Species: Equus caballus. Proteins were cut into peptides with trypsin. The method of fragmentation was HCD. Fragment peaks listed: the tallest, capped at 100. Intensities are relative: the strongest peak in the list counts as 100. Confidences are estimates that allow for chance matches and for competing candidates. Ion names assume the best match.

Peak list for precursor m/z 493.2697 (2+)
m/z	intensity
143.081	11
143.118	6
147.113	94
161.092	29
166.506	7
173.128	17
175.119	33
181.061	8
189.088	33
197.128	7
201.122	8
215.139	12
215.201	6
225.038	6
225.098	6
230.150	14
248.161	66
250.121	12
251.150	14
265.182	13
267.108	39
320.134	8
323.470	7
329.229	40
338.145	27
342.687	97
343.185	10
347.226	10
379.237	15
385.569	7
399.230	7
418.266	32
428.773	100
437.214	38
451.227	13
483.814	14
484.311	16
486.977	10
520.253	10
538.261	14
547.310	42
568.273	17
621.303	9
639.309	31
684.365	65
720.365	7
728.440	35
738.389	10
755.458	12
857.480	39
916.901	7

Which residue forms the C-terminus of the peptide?
K = lysine.

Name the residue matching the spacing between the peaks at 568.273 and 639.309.
A gap of 71.036 fits alanine (A), residue mass 71.037.

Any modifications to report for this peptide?
Negative.

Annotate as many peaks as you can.
y1 +K at 147.113 | y2 +T at 248.161 | y3 +V at 347.226 | y4 +A at 418.266 | y5 +E at 547.310 | y6 +H at 684.365 | y6++ at 342.687 | y7++ +I at 399.230 | b2 +TS at 189.088 | b5 +IHE at 568.273 | b6 +A at 639.309 | y2-H2O at 230.150 | y4-NH3++ at 201.122 | b6-H2O at 621.303 | b7-H2O at 720.365 | a2 at 161.092 | IH internal at 251.150 | HE internal at 267.108 | HEA-H2O internal at 320.134 | HEA internal at 338.145 | HEAV internal at 437.214 | IHEA internal at 451.227

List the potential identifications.
TSIHEAVTK (99%)

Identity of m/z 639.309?
For m/z 639.309, the assignment is b6: the first 6 residues (TSIHEA), charge 1+.

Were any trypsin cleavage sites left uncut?
Missed cleavages: none.

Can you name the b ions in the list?
b2, b5 and b6.

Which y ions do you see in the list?
y1, y2, y3, y4, y5, y6 and y7.